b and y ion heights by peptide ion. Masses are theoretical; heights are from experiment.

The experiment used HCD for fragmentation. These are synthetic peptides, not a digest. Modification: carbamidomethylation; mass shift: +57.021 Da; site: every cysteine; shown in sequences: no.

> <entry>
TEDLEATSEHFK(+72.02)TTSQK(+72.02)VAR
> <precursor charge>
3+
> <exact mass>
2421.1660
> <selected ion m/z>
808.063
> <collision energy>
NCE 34
(175.119, 38) = y1, (231.098, 61) = b2, (246.156, 19) = y2, (345.224, 13) = y3,
(346.124, 100) = b3, (459.209, 8) = b4, (545.341, 11) = y4, (673.399, 8) = y5,
(723.889, 37) = y11++, (760.431, 18) = y6, (831.926, 18) = y13++, (861.479, 30) = y7,
(882.450, 21) = y14++, (917.968, 56) = y15++, (962.527, 71) = y8, (982.490, 34) = y16++,
(1039.032, 20) = y17++, (1096.545, 59) = y18++, (1161.066, 5) = y19++, (1162.643, 70) = y9,
(1309.711, 65) = y10, (1446.770, 23) = y11, (1575.812, 6) = y12, (1662.845, 7) = y13
//

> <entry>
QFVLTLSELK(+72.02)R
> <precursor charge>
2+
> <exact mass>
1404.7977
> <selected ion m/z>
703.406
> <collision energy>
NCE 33
(175.119, 33) = y1, (276.134, 36) = b2, (375.203, 27) = b3, (375.235, 7) = y2,
(488.319, 12) = y3, (589.334, 20) = b5, (617.362, 11) = y4, (704.394, 56) = y5,
(817.478, 47) = y6, (918.525, 100) = y7, (1031.609, 89) = y8, (1130.678, 60) = y9,
(1277.746, 4) = y10
//

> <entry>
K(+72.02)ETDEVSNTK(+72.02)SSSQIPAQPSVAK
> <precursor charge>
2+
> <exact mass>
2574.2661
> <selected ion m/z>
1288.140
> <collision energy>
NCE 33
(330.166, 21) = b2, (501.303, 75) = y5, (546.241, 26) = b4, (797.452, 100) = y8,
(1299.690, 17) = y13, (1801.929, 15) = y17
//

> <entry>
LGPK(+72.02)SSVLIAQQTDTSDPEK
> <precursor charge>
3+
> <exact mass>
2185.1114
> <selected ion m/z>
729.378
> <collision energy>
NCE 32
(147.113, 52) = y1, (171.113, 30) = b2, (276.155, 26) = y2, (373.208, 100) = y3,
(396.175, 10) = y7++, (427.753, 23) = b8++, (468.282, 23) = b4, (488.235, 11) = y4,
(510.728, 3) = y9++, (555.314, 4) = b5, (642.346, 11) = b6, (647.872, 3) = b12++,
(676.315, 26) = y6, (723.360, 5) = y13++, (741.414, 49) = b7, (791.342, 16) = y7,
(854.498, 63) = b8, (892.389, 71) = y8, (967.582, 11) = b9, (1020.448, 44) = y9,
(1037.021, 2) = y19++, (1038.619, 8) = b10, (1148.507, 15) = y10, (1166.678, 5) = b11,
(1219.544, 22) = y11, (1332.628, 4) = y12
//

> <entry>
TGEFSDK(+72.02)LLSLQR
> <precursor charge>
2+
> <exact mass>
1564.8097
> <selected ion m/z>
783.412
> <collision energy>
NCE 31
(159.076, 58) = b2, (175.119, 46) = y1, (288.119, 84) = b3, (303.178, 30) = y2,
(416.262, 29) = y3, (435.187, 7) = b4, (503.294, 100) = y4, (522.219, 5) = b5,
(532.269, 1) = b9++, (566.322, 1) = y9++, (616.378, 69) = y5, (637.246, 2) = b6,
(639.856, 2) = y10++, (696.356, 1) = b12++, (704.378, 3) = y11++, (729.462, 47) = y6,
(837.362, 6) = b7, (929.578, 34) = y7, (950.447, 6) = b8, (1044.605, 35) = y8,
(1063.531, 3) = b9, (1131.637, 71) = y9, (1150.563, 1) = b10, (1278.705, 25) = y10,
(1391.705, 1) = b12, (1407.748, 2) = y11, (1464.769, 1) = y12
//

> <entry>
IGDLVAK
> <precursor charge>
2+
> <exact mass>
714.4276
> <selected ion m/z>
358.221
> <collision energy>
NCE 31
(147.113, 40) = y1, (171.113, 3) = b2, (215.655, 7) = y4++, (218.150, 1) = y2,
(273.168, 2) = y5++, (286.140, 13) = b3, (301.679, 2) = y6++, (317.218, 100) = y3,
(399.224, 3) = b4, (430.302, 70) = y4, (545.329, 65) = y5, (602.351, 44) = y6
//

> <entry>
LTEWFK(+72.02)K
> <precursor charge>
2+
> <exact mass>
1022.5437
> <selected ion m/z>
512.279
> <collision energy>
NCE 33
(147.113, 32) = y1, (215.139, 31) = b2, (347.229, 100) = y2, (494.297, 73) = y3,
(680.377, 67) = y4, (809.419, 71) = y5, (910.467, 65) = y6
//

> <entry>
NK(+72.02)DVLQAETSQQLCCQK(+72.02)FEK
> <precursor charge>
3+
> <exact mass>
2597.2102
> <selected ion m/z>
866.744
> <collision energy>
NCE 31
(147.113, 81) = y1, (276.155, 17) = y2, (315.166, 56) = b2, (321.676, 7) = b5++,
(376.203, 14) = y5++, (385.706, 22) = b6++, (421.224, 26) = b7++, (423.224, 46) = y3,
(430.193, 100) = b3, (485.746, 7) = b8++, (529.262, 71) = b4, (623.340, 32) = y4,
(642.346, 42) = b5, (707.844, 15) = b12++, (751.398, 20) = y5, (764.386, 7) = b13++,
(770.404, 34) = b6, (841.441, 17) = b7, (970.484, 8) = b8, (1035.485, 2) = y16++,
(1142.533, 7) = y18++, (1158.564, 4) = b10, (1286.622, 15) = b11, (1414.681, 5) = b12,
(1527.765, 7) = b13
//

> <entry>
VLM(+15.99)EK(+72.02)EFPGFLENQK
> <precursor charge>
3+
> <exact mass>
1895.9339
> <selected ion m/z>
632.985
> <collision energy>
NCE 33
(147.113, 39) = y1, (213.160, 14) = b2, (275.171, 6) = y2, (360.195, 14) = b3,
(389.214, 33) = y3, (409.702, 5) = b6++, (466.745, 71) = y8++, (489.238, 11) = b4,
(518.257, 40) = y4, (631.341, 43) = y5, (689.354, 25) = b5, (690.349, 19) = b11++,
(704.859, 7) = y11++, (769.380, 4) = y12++, (778.409, 28) = y6, (818.396, 43) = b6,
(835.431, 86) = y7, (932.484, 100) = y8, (965.465, 17) = b7, (1079.552, 8) = y9
//

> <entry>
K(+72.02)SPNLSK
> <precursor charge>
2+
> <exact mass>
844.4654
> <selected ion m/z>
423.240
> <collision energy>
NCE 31
(147.113, 23) = y1, (234.145, 18) = y2, (279.666, 4) = y5++, (288.155, 23) = b2,
(347.229, 11) = y3, (350.187, 1) = b6++, (385.208, 5) = b3, (461.272, 6) = y4,
(499.251, 8) = b4, (558.325, 100) = y5, (612.335, 4) = b5, (645.357, 40) = y6,
(699.367, 5) = b6
//

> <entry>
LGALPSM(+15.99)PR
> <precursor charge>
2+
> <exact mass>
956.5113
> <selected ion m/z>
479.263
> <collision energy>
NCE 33
(171.113, 59) = b2, (175.119, 21) = y1, (242.150, 73) = b3, (272.172, 4) = y2,
(302.150, 22) = y5++, (355.234, 1) = b4, (358.692, 2) = y6++, (419.207, 1) = y3,
(506.239, 7) = y4, (603.292, 100) = y5, (787.413, 6) = y7, (844.435, 15) = y8
//